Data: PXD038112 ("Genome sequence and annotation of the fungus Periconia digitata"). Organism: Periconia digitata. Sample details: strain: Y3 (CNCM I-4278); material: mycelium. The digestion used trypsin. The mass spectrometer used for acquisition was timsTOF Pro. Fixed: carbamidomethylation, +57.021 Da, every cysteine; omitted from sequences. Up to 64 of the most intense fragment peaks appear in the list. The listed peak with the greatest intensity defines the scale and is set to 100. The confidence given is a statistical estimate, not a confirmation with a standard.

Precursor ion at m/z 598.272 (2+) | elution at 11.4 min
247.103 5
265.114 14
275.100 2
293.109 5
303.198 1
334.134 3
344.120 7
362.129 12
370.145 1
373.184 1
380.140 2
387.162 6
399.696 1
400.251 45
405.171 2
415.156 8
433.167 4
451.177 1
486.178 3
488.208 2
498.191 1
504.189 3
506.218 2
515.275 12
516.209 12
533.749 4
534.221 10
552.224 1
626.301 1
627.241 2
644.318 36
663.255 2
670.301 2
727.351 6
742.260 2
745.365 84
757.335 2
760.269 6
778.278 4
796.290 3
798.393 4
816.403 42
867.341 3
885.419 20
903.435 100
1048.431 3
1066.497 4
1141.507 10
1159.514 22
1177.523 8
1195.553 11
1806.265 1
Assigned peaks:
* 303.198 = y3 +GVK
* 400.251 = y4 +P
* 515.275 = y5 +D
* 644.318 = y6 +E
* 745.365 = y7 +T
* 373.184 = y7^2
* 816.403 = y8 +A
* 903.435 = y9 +S
* 1066.497 = y10 +Y
* 533.749 = y10^2
* 293.109 = b2 +EY
* 380.140 = b3 +S
* 451.177 = b4 +A
* 552.224 = b5 +T
* 796.290 = b7 +ED
* 626.301 = y6-H2O
* 727.351 = y7-H2O
* 798.393 = y8-H2O
* 399.696 = y8-H2O^2
* 885.419 = y9-H2O
* 275.100 = b2-H2O
* 362.129 = b3-H2O
* 433.167 = b4-H2O
* 663.255 = b6-H2O
* 778.278 = b7-H2O
* 265.114 = a2
Plausible peptides: {"EYSATEDPGVK": 0.99}
Modifications: none; Chemical formula: C51H78N12O21; Calculated mass: 1194.5404 Da; Explained intensity: 75%; Backbone bonds with an ion: 8 of 10; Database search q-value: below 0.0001; Species: Periconia digitata; Neutral mass: 1194.529 Da